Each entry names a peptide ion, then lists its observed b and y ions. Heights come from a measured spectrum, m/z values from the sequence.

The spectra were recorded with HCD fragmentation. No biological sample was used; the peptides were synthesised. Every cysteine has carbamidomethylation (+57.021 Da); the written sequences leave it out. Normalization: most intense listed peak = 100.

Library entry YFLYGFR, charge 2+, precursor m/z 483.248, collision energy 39
802.4246,34 = y(6)
655.3562,100 = y(5)
542.2722,54 = y(4)
379.2088,27 = y(3)
322.1874,7 = y(2)
311.1390,20 = b(2)
175.1190,73 = y(1)

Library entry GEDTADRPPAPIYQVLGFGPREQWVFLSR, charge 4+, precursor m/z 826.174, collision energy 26
1383.6539,5 = b(13)
1220.5906,14 = b(12)
1146.6180,9 = y(19) 2+
1098.0917,4 = y(18) 2+
1041.5496,29 = y(17) 2+
1039.2086,16 = y(27) 3+
1010.4537,32 = b(10)
1000.8663,7 = y(26) 3+
967.1837,13 = y(25) 3+
960.0179,25 = y(16) 2+
943.5047,16 = y(24) 3+
905.1624,4 = y(23) 3+
895.9886,37 = y(15) 2+
862.4361,9 = b(16) 2+
853.1287,3 = y(22) 3+
846.4545,100 = y(14) 2+
820.7777,7 = y(21) 3+
805.8941,26 = b(15) 2+
789.9124,91 = y(13) 2+
764.7478,20 = y(19) 3+
761.4017,18 = y(12) 2+
756.3599,28 = b(14) 2+
745.3111,5 = b(7)
694.7021,2 = y(17) 3+
692.3306,15 = b(13) 2+
687.8675,17 = y(11) 2+
659.3568,8 = y(10) 2+
621.3719,2 = y(5)
610.7990,15 = b(12) 2+
554.2569,18 = b(11) 2+
522.3035,3 = y(4)
505.7305,5 = b(10) 2+
474.1831,5 = b(5)
470.2120,2 = b(9) 2+
421.6856,2 = b(8) 2+
403.1460,10 = b(4)
302.0983,10 = b(3)
187.0713,20 = b(2)
175.1190,4 = y(1)

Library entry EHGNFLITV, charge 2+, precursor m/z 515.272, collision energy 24
912.4574,14 = b(8)
811.4097,100 = b(7)
698.3256,48 = b(6)
585.2416,10 = b(5)
456.7323,20 = b(8) 2+
406.2085,5 = b(7) 2+
349.6665,10 = b(6) 2+
332.2180,5 = y(3)
267.1088,1 = b(2)
219.1339,97 = y(2)
118.0863,13 = y(1)

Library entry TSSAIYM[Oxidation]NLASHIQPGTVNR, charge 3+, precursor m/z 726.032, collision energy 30
1406.7499,3 = y(13)
1179.6229,13 = y(11)
1108.5858,14 = y(10)
1038.0205,3 = y(19) 2+
1021.5538,12 = y(9)
994.5046,14 = y(18) 2+
950.9885,12 = y(17) 2+
915.4700,29 = y(16) 2+
884.4948,22 = y(8)
858.9279,100 = y(15) 2+
777.3963,37 = y(14) 2+
771.4108,31 = y(7)
703.8786,28 = y(13) 2+
646.8571,7 = y(12) 2+
643.3522,84 = y(6)
623.3035,3 = b(6)
590.3151,13 = y(11) 2+
554.7965,7 = y(10) 2+
546.2994,8 = y(5)
511.2805,7 = y(9) 2+
489.2780,1 = y(4)
460.2402,12 = b(5)
388.2303,3 = y(3)
347.1561,36 = b(4)
322.1797,5 = y(6) 2+
289.1619,5 = y(2)
276.1190,9 = b(3)
189.0870,24 = b(2)
175.1190,8 = y(1)

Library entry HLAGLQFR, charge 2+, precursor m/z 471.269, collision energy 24
804.4727,32 = y(7)
767.4199,1 = b(7)
691.3886,100 = y(6)
620.3515,17 = y(5)
492.2929,1 = b(5)
450.2459,1 = y(3)
402.7400,1 = y(7) 2+
379.2088,1 = b(4)
322.1874,5 = y(2)
251.1503,58 = b(2)
175.1190,3 = y(1)

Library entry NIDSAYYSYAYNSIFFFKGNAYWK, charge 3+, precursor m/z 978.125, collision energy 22
1295.6075,25 = y(21) 2+
1252.0916,22 = y(20) 2+
1216.5730,52 = y(19) 2+
1135.0413,62 = y(18) 2+
1053.5096,54 = y(17) 2+
1009.9936,34 = y(16) 2+
928.4620,23 = y(15) 2+
827.3570,20 = b(7)
664.2937,40 = b(6)
501.2303,24 = b(5)
343.1612,29 = b(3)
228.1343,100 = b(2)